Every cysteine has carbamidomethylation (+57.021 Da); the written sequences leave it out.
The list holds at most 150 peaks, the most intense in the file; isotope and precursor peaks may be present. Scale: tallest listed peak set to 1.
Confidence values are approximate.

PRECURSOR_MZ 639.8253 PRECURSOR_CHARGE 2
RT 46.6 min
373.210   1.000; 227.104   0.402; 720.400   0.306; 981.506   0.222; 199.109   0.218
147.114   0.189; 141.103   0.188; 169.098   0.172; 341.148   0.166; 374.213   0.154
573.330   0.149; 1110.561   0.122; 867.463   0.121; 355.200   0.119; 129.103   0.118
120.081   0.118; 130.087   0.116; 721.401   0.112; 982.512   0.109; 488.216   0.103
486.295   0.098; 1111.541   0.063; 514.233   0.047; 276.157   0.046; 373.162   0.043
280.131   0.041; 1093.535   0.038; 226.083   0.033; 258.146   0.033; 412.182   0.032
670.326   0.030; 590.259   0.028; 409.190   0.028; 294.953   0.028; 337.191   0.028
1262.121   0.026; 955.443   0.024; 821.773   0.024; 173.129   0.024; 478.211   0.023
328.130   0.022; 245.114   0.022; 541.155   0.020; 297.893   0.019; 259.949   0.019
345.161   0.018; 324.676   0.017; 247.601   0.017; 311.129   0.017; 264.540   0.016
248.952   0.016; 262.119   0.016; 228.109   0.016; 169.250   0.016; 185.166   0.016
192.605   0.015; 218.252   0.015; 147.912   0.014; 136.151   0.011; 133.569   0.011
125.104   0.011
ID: APENFFSLPEK
ID confidence: confident
Lower-ranked matches: none
Chemical formula: C60H87N13O18
Monoisotopic mass: 1277.6292 Da
Explained intensity: 86%
Taxon: Homo sapiens
Measured neutral mass: 1277.636 Da
Stretches of unproven order: A1-P2
Peaks accounted for: immonium F (120.081), y1-H2O (129.103), y1-NH3 (130.087), a2 (141.103), y1 (147.114), b2 (169.098), internal PE-CO (199.109), internal PE (227.104), internal PE+i (228.109), y2-H2O (258.146), internal NF (262.119), y2 (276.157), b3-H2O (280.131), internal PEN (341.148), y3-H2O (355.200), y3 (373.210), y3+i (374.213), internal NFF (409.190), b4 (412.182), y4 (486.295), internal PENF (488.216), y5 (573.330), y6 (720.400), y6+i (721.401), y7 (867.463), y8 (981.506), y8+i (982.512), y9-NH3 (1093.535), y9 (1110.561)

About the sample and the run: Sample: Homo sapiens. The peptide ions were fragmented by HCD.